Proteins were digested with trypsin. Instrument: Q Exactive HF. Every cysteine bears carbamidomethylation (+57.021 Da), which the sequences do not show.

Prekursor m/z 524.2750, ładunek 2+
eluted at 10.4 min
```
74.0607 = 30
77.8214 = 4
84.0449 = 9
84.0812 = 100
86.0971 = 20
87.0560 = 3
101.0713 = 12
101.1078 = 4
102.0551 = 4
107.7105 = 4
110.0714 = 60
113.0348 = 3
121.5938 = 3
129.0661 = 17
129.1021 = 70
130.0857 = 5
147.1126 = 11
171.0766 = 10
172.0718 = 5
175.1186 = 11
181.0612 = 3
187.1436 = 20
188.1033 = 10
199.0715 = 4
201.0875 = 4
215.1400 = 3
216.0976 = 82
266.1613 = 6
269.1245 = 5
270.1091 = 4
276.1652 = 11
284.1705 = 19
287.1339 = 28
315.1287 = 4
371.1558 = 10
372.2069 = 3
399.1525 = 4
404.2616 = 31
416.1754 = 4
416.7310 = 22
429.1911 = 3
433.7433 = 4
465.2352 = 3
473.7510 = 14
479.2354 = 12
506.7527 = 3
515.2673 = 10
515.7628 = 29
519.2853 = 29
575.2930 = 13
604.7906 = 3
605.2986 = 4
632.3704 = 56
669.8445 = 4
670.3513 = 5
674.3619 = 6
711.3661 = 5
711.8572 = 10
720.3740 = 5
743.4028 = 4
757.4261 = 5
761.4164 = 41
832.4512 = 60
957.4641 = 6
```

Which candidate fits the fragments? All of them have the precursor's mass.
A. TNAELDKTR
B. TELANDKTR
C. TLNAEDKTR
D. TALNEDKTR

Option A. Matches (b and y ions) = 12 for A, 5 for B, 6 for C and 5 for D.

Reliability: high, 99%
Peak labels:
175.1186	y1 +R
276.1652	y2 +T
404.2616	y3 +K
519.2853	y4 +D
632.3704	y5 +L
761.4164	y6 +E
832.4512	y7 +A
416.7310	y7++
473.7510	y8++ +N
216.0976	b2 +TN
287.1339	b3 +A
416.1754	b4 +E
743.4028	y6-H2O
372.2069	y6-H2O++
465.2352	y8-NH3++
199.0715	b2-NH3
269.1245	b3-H2O
270.1091	b3-NH3
399.1525	b4-NH3
74.0607	a1
188.1033	a2
515.2673	prec-H2O++
515.7628	prec-NH3++
201.0875	int. AE
315.1287	int. NAE
84.0449	E-H2O immonium
84.0812	K-NH3 immonium
86.0971	L/I immonium
87.0560	N immonium
101.1078	K immonium
102.0551	E immonium